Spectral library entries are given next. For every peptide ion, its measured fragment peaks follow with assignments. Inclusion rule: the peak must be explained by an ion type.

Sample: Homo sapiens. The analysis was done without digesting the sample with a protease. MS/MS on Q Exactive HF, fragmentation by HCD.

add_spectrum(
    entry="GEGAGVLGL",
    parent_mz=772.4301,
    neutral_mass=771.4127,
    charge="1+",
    mass_to_charge=[72.082, 86.098, 171.114, 186.089, 187.073, 228.137, 244.095, 270.184, 285.158, 297.122, 302.210, 354.144, 372.154, 443.228, 453.213, 471.224, 566.300],
    int=[62, 48, 22, 17, 26, 20, 41, 17, 45, 16, 28, 17, 25, 73, 100, 44, 33],
    annotation=["imm(V)", "imm(L/I)", "y2-H2O", "internal-GAG", "b2", "internal-AGV", "b3", "internal-GVL", "internal-GAGV", "b4-H2O", "y3", "b5-H2O", "b5", "a6", "b6-H2O", "b6", "b7-H2O"]
)
Probability correct: 0.99

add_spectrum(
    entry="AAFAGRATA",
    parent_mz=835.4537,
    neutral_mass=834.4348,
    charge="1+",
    mass_to_charge=[112.088, 120.082, 290.153, 361.190, 401.218, 418.214, 475.266, 557.287, 574.313, 617.357, 628.325, 645.356, 729.372, 746.400, 764.412, 817.439, 818.421],
    int=[25, 82, 100, 38, 17, 17, 15, 47, 99, 24, 39, 15, 16, 21, 77, 21, 23],
    annotation=["imm(R-NH3)", "imm(F)", "b3", "b4", "y4-NH3", "b5", "y5", "b6-NH3", "b6", "a7", "b7-NH3", "b7", "b8-NH3", "b8", "y8", "p-H2O", "p-NH3"]
)
Probability correct: 0.99